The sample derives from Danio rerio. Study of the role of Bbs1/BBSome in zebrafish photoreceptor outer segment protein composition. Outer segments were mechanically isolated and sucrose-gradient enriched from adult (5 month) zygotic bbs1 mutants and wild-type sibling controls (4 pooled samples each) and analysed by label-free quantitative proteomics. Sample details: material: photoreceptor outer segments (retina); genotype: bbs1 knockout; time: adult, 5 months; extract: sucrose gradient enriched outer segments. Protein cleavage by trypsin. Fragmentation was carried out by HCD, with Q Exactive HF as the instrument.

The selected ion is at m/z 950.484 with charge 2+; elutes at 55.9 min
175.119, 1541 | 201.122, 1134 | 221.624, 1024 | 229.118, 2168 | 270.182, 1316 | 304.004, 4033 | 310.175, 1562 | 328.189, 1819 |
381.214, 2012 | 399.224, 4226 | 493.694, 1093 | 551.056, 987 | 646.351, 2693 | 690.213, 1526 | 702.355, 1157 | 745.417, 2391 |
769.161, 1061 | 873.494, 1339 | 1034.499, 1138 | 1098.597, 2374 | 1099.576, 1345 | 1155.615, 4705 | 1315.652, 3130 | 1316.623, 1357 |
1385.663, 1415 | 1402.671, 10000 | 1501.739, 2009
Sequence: EVVAVSC(+57.02)GPQQVQETIR
Match confidence: 99%
Close rivals: none close
Mods: carbamidomethylation on C7
Elemental formula: C79H134N24O28S
Intensity explained: 76%
Backbone bonds with an ion: 11 of 16
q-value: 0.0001
Source protein: Electron transfer flavoprotein subunit beta (etfb, Q7ZV76)
Location: 59-75
Organism: Danio rerio
Measured neutral mass: 1898.953 Da
Order taken from the database: E1-V2, P9-Q10, Q13-I16
Identified fragments:
175.119, 1541 (y1) | 201.122, 1134 (a2) | 221.624, 1024 (n/a) | 229.118, 2168 (b2) | 270.182, 1316 (int. VVA) | 304.004, 4033 (n/a) | 310.175, 1562 (b3-H2O) | 328.189, 1819 (b3) |
381.214, 2012 (b4-H2O) | 399.224, 4226 (b4) | 493.694, 1093 (n/a) | 551.056, 987 (n/a) | 646.351, 2693 (y5) | 690.213, 1526 (n/a) | 702.355, 1157 (n/a) | 745.417, 2391 (y6) |
769.161, 1061 (n/a) | 873.494, 1339 (y7) | 1034.499, 1138 (n/a) | 1098.597, 2374 (y9) | 1099.576, 1345 (n/a) | 1155.615, 4705 (y10) | 1315.652, 3130 (y11) | 1316.623, 1357 (n/a) |
1385.663, 1415 (y12-NH3) | 1402.671, 10000 (y12) | 1501.739, 2009 (y13)